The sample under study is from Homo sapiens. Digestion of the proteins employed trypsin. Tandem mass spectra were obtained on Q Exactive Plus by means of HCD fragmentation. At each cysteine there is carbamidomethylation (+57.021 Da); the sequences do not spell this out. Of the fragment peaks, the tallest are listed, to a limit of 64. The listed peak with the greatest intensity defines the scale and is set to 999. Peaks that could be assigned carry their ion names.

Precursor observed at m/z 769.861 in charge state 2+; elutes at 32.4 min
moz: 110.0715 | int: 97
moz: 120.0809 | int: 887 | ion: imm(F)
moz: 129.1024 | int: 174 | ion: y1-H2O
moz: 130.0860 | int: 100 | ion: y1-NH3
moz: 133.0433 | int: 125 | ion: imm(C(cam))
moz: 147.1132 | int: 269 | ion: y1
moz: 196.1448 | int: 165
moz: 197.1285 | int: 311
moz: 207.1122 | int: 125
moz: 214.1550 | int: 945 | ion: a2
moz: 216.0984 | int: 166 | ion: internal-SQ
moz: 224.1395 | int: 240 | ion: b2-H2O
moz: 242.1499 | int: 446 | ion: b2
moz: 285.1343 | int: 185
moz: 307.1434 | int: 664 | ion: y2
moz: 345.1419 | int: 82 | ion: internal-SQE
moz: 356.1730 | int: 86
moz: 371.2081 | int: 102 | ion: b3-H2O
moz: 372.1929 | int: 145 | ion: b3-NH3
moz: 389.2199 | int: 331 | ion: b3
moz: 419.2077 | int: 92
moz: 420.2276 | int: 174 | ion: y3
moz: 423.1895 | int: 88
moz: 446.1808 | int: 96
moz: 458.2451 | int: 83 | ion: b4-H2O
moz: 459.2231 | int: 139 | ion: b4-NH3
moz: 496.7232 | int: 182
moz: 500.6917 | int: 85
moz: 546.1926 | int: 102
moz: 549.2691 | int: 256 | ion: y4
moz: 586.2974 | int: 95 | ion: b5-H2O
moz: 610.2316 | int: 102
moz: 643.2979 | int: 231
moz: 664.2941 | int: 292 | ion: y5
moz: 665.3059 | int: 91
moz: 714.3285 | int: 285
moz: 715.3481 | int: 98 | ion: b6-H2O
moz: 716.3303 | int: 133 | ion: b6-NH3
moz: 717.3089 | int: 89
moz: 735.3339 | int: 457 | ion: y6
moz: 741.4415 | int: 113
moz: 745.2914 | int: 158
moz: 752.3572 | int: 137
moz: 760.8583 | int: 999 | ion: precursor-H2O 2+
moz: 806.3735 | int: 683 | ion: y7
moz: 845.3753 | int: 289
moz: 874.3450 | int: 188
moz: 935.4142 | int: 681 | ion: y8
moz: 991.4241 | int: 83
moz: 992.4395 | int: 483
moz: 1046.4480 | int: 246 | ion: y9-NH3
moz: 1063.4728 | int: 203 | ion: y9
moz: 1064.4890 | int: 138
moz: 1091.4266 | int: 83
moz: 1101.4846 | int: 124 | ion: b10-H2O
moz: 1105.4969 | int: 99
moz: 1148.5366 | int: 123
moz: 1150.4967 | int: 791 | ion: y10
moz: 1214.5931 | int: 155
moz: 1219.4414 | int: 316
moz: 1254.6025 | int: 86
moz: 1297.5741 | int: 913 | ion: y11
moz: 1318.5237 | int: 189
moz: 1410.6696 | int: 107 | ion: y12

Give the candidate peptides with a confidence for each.
QLFSQEAADEICK (99%)

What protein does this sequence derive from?
Josephin-2 (JOSD2, Q8TAC2), residues 36 to 48.